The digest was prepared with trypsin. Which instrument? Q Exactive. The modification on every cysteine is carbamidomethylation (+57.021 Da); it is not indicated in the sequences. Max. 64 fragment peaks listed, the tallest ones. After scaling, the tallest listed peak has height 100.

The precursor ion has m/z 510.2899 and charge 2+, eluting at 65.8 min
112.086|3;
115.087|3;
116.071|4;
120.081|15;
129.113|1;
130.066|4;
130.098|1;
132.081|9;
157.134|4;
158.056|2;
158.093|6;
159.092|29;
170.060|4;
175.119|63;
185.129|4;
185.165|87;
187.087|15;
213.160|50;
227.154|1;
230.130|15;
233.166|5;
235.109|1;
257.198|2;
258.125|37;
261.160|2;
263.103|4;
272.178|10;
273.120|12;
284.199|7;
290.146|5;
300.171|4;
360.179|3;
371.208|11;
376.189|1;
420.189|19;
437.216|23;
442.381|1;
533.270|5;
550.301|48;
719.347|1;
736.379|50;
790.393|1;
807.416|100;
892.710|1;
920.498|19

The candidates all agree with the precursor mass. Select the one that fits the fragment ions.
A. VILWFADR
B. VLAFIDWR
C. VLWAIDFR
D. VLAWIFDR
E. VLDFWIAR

D fits best. Match counts for b and y ions: 5 for A, 6 for B, 6 for C, 9 for D and 4 for E.

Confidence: 0.99
Annotation: y6 = 807.416, a2 = 185.165, y1 = 175.119, y5 = 736.379, b2 = 213.160, y4 = 550.301, internal AW = 258.125, imm(W) = 159.092, y3 = 437.216, y3-NH3 = 420.189, y7 = 920.498, internal AW-CO = 230.130, imm(F) = 120.081, y2-NH3 = 273.120, internal LAW = 371.208, internal WI-CO = 272.178, b3 = 284.199, y1-NH3 = 158.093, internal IF-CO = 233.166, y2 = 290.146, y4-NH3 = 533.270, internal LA-CO = 157.134, internal FD = 263.103, internal WI = 300.171, internal LA = 185.129, imm(R-NH3) = 112.086, y5-NH3++ = 360.179, internal IF = 261.160, y6-NH3 = 790.393, internal FD-CO = 235.109, imm(R) = 129.113, internal IFD = 376.189, y5-NH3 = 719.347